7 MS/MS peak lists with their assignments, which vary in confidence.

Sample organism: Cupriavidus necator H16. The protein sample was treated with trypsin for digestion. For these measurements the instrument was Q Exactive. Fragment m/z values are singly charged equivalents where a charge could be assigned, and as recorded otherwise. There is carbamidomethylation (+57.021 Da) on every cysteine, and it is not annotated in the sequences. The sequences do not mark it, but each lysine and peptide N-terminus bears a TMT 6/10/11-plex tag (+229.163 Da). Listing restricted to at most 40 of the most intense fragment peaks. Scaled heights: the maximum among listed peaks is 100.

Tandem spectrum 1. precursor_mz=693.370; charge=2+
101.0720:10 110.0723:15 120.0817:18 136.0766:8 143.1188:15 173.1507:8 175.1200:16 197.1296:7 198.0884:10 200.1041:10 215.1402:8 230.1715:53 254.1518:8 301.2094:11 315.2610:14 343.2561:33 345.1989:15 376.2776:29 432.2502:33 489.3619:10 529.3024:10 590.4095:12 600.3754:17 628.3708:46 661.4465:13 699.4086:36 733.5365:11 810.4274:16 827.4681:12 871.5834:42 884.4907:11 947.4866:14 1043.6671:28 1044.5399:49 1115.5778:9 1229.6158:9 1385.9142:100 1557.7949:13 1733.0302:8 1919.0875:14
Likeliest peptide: not identified

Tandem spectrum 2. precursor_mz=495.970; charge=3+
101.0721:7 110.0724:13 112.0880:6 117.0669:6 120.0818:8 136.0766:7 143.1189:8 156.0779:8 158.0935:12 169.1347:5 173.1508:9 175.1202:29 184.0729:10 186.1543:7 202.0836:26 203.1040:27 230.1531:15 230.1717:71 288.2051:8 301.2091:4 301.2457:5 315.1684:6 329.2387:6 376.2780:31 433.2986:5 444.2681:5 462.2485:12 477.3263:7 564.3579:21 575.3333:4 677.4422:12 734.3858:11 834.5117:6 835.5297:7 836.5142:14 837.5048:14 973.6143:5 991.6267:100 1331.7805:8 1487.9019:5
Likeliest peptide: unknown

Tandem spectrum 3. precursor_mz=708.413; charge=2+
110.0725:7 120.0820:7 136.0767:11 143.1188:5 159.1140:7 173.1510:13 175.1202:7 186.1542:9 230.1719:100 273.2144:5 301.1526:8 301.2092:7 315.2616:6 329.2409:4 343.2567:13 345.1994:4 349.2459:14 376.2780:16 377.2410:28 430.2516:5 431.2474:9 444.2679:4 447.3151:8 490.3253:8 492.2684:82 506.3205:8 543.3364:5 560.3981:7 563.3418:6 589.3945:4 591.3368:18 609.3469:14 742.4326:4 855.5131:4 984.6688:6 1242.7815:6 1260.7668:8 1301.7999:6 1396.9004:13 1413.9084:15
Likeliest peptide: not identified

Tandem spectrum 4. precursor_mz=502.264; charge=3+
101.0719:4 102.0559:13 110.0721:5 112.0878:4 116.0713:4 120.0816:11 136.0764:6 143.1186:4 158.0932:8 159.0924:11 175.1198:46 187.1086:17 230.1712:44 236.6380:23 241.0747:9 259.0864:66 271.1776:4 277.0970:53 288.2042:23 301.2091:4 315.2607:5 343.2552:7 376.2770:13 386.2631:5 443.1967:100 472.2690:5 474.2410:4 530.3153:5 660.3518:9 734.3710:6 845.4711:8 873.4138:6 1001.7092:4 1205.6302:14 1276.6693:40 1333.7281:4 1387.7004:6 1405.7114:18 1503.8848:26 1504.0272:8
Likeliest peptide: unassigned

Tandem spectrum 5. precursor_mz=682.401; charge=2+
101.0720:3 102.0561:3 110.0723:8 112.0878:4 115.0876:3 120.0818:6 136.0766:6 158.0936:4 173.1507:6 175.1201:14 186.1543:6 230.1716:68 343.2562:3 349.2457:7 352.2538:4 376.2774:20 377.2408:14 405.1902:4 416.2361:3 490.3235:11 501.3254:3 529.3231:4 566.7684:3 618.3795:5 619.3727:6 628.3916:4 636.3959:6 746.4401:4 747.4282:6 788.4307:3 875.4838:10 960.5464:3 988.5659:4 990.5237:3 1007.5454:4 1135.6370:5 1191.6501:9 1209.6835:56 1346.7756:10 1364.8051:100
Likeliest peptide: GELVCTVK
Match confidence: favoured
Matched peaks: 102.0561 immonium E, 230.1716 whole tag, 376.2774 y1, 416.2361 b2, 501.3254 a3, 529.3231 b3, 628.3916 b4, 788.4307 b5

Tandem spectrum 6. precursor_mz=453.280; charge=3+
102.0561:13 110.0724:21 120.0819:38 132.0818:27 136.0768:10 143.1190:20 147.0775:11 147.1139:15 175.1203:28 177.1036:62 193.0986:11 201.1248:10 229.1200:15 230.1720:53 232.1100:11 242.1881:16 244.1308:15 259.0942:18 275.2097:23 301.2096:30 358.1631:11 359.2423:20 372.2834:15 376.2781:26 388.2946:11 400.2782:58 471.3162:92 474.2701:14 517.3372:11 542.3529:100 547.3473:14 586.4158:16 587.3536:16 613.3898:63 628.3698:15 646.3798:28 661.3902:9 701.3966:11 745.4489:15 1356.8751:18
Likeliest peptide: no peptide assigned

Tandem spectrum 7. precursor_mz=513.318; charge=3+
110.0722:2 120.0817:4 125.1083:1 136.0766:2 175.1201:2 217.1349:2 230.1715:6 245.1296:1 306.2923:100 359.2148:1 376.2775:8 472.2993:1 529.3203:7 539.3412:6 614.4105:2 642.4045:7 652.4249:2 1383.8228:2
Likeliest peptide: no confident match